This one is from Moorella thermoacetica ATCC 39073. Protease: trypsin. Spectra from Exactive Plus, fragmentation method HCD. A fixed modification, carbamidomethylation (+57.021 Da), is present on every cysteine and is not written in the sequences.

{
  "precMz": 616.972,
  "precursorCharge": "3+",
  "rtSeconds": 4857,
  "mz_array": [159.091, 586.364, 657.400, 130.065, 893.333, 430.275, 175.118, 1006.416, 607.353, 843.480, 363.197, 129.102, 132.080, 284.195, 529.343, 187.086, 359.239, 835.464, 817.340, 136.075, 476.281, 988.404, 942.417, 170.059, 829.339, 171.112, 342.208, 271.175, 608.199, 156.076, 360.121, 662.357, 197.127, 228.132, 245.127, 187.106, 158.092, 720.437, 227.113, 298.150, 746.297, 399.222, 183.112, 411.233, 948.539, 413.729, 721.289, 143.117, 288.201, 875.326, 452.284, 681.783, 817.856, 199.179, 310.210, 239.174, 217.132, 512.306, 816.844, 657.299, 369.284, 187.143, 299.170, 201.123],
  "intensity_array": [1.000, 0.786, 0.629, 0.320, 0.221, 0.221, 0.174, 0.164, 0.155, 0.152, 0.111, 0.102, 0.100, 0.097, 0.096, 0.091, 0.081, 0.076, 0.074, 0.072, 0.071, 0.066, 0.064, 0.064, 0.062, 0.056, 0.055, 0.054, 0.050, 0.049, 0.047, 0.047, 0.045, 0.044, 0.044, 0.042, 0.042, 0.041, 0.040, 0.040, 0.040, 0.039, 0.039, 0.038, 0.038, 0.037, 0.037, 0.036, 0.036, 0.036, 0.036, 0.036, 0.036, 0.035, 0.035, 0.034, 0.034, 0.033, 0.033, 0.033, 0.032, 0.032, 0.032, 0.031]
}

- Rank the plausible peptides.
  M[+15.9949]PDM[+15.9949]TLGDLWAGVAALR
Match confidence: 0.99
Next best: none close

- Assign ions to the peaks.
  y1 (175.12), y2 (288.20), y3 (359.24), y4 (430.28), y5 (529.34), y6 (586.36), y7 (657.40), y8 (843.48), b3 (360.12), b5 (608.20), b6 (721.29), b8 (893.33), b9 (1006.42), y1-NH3 (158.09), y2-NH3 (271.18), y8-NH3++ (413.73), b8-CH4SO (829.34), b8-H2O (875.33), b9-CH4SO (942.42), b9-H2O (988.40), internal LG-CO (143.12), internal LG (171.11), internal AGV (228.13), internal AGVA (299.17), internal LGDL (399.22), Imm-W (159.09)

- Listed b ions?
  b3, b5, b6, b8 and b9.

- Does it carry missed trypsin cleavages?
  Missed cleavages: none.

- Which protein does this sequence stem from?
  5-oxoprolinase (ATP-hydrolyzing) (Moth_1966, Q2RH25), residues 187 to 203; it is shared, with other genes numbering 1.